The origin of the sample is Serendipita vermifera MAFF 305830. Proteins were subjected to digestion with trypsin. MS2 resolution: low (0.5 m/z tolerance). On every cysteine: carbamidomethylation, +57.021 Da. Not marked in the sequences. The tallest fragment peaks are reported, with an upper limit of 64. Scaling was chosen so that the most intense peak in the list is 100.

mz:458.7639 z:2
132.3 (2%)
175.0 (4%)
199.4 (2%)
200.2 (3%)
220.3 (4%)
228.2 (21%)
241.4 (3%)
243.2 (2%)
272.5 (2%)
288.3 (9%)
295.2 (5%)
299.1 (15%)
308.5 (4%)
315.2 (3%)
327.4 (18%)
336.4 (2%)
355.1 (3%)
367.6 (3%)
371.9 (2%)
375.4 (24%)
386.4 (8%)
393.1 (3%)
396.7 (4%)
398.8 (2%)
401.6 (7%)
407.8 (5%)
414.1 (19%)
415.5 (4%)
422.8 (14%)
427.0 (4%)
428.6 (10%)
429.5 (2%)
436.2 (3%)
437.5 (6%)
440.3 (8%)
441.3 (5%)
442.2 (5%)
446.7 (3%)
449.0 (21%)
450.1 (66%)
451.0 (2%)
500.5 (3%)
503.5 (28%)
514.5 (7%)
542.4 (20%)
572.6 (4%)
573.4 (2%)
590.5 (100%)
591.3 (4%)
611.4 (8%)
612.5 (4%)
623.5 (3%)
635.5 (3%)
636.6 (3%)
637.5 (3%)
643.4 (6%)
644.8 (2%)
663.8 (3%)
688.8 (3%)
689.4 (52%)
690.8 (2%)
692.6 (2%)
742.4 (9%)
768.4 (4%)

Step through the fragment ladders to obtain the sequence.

Charge 2+ and m/z 458.7639 put the neutral mass of the precursor at 915.513 Da.

y series, C-terminal residue first, counted from water plus a proton (19.018):
y2 288.3: +269.3 = a gap consistent with L/I + R
y3 375.4: +87.1 = S
y4 503.5: +128.1 = K/Q
y5 590.5: +87.0 = S
y6 689.4: +98.9 = V
Between the last y ion and the whole peptide (MH+): 227.1 = a gap consistent with A + R, or K/Q + V, or L/I + N

b-ion ladder, read starting at the N-terminus, from a single proton (1.007):
b(n) 228.2: +227.2 = a gap consistent with A + R, or K/Q + V, or L/I + N
b(n) 327.4: +99.2 = V
b(n) 414.1: +86.7 = S
b(n) 542.4: +128.3 = K/Q
b(n) 742.4: +200.0 = a gap consistent with A + E, or L/I + S, or T + V
Subtract the last b ion from the whole peptide (MH+, less water): 156.1 = R

Between the cleavages of b 742.4 and y 288.3, by the precursor mass: 113.2 = L/I

The steps fix [227.2 Da]VS(K/Q)SLR, where a mass stands for residues that they leave open. Mass does not tell L from I, so L stands for either.

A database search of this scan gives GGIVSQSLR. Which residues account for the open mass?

227.2 Da is GGI, whose residues add up to 227.127.
Total: 915.514 Da calculated, 915.513 Da from the precursor.

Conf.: 0.99
Marked peaks:
590.5: y5+
450.1: parent-H2O++
689.4: y6+
503.5: y4+
375.4: y3+
228.2: b3+
542.4: b6+
414.1: b5+
327.4: b4+
742.4: b8+
288.3: y2+
611.4: b7-H2O+
200.2: a3+